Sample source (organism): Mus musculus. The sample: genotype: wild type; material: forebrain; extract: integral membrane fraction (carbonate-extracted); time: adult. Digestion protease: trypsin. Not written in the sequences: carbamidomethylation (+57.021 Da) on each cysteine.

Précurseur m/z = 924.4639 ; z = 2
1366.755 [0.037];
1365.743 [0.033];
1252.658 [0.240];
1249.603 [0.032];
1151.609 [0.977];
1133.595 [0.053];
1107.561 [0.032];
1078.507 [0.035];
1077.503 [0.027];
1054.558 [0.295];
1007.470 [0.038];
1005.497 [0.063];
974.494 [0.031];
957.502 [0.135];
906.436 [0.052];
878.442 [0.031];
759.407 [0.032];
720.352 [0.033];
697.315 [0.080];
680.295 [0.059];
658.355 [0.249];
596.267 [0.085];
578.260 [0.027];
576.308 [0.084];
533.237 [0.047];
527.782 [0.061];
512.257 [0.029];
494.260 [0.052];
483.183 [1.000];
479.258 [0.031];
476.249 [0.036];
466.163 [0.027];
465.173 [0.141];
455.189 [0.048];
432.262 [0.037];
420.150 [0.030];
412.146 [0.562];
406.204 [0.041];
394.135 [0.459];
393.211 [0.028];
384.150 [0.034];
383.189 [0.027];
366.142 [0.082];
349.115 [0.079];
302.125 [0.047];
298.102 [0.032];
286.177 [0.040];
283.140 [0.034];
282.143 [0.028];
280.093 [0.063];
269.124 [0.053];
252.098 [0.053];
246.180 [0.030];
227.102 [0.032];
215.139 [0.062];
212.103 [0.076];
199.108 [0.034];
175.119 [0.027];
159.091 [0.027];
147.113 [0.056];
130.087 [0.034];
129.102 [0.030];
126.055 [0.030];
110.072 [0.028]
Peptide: (fo)-DGPNALTPPPTTPEWVK (fair)
Observed mass: 1846.913 Da
Assignments: 129.10 [y1-18]; 130.09 [y1-17]; 147.11 [y1]; 159.09 [W immonium]; 199.11 [TP internal]; 212.10 [PN internal]; 215.14 [LT internal]; 227.10 [PE internal]; 246.18 [y2]; 269.12 [GPN internal]; 280.09 [b3-18]; 283.14 [PNA internal]; 286.18 [ALT internal]; 298.10 [b3]; 384.15 [a4]; 393.21 [TPPP internal]; 394.14 [b4-18]; 412.15 [b4]; 432.26 [y3]; 455.19 [a5]; 465.17 [b5-18]; 479.26 [y8^2+]; 483.18 [b5]; 494.26 [PPPTT internal]; 527.78 [y9^2+]; 576.31 [y10^2+]; 578.26 [b6-18]; 596.27 [b6]; 658.36 [y5]; 680.30 [b7-17]; 697.32 [b7]; 759.41 [y6]; 957.50 [y8]; 1054.56 [y9]; 1133.60 [y10-18]; 1151.61 [y10]; 1252.66 [y11]; 1365.74 [y12]; 1366.76 [y12 13C]